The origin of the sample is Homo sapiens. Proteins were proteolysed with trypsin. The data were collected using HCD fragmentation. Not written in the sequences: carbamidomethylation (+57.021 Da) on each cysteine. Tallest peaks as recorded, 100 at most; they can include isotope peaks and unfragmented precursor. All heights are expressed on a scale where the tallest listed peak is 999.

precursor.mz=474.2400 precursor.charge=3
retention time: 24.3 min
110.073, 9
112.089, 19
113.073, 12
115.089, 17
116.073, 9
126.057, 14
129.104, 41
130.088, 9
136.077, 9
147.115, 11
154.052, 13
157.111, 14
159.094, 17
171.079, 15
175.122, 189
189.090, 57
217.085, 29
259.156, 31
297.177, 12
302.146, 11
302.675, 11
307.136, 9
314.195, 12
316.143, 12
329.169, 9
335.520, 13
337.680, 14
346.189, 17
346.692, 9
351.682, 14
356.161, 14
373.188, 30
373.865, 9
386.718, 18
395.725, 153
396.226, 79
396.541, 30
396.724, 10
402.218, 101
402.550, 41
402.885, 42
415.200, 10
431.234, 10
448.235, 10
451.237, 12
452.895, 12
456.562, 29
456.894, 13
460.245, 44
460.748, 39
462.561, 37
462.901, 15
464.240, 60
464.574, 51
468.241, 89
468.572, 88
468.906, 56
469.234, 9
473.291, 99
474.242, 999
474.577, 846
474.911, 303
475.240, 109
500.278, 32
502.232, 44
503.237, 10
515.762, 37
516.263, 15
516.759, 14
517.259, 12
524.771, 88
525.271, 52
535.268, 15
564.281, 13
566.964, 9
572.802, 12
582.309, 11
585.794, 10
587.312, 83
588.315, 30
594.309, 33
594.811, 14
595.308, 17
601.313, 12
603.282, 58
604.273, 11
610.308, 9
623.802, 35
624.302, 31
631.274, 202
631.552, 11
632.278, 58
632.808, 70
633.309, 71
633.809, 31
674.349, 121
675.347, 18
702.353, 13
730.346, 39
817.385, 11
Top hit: SEREEVSSWRR - very high, 99%
PTMs: none
Molecular formula: C58H93N21O21
Theoretical neutral mass: 1419.6855 Da
Interpreted peaks: 112.089 is R-NH3 immonium, 157.111 is y1-H2O, 159.094 is W immonium, 175.122 is y1, 189.090 is a2, 217.085 is b2, 259.156 is y3²⁺, 302.675 is y4²⁺, 307.136 is b5-H2O²⁺, 314.195 is y2-NH3, 316.143 is b5²⁺, 337.680 is y5-NH3²⁺, 346.189 is y5²⁺, 346.692 is y5²⁺ M+1, 356.161 is b3-NH3, 373.188 is b3, 386.718 is y6-H2O²⁺, 395.725 is y6²⁺, 396.226 is y6²⁺ M+1, 396.724 is y6²⁺ M+2, 402.218 is y9³⁺, 402.550 is y9³⁺ M+1, 402.885 is y9³⁺ M+2, 415.200 is ERE internal, 451.237 is y7-H2O²⁺, 460.245 is y7²⁺, 460.748 is y7²⁺ M+1, 468.241 is parent-H2O³⁺, 468.572 is parent-H2O³⁺ M+1, 468.906 is parent-H2O³⁺ M+2, 474.242 is parent³⁺, 474.577 is parent³⁺ M+1, 474.911 is parent³⁺ M+2, 500.278 is y3-NH3, 502.232 is b4, 503.237 is b4 M+1, 515.762 is y8-H2O²⁺, 516.263 is y8-H2O²⁺ M+1, 517.259 is SSWR internal, 524.771 is y8²⁺, 525.271 is y8²⁺ M+1, 587.312 is y4-NH3, 588.315 is y4-NH3 M+1, 594.309 is y9-NH3²⁺, 594.811 is y9-NH3²⁺ M+1, 595.308 is y9-NH3²⁺ M+2, 603.282 is a5, 623.802 is b10²⁺, 624.302 is b10²⁺ M+1, 631.274 is b5, 632.278 is b5 M+1, 674.349 is y5-NH3, 675.347 is y5-NH3 M+1, 702.353 is a6, 730.346 is b6, 817.385 is b7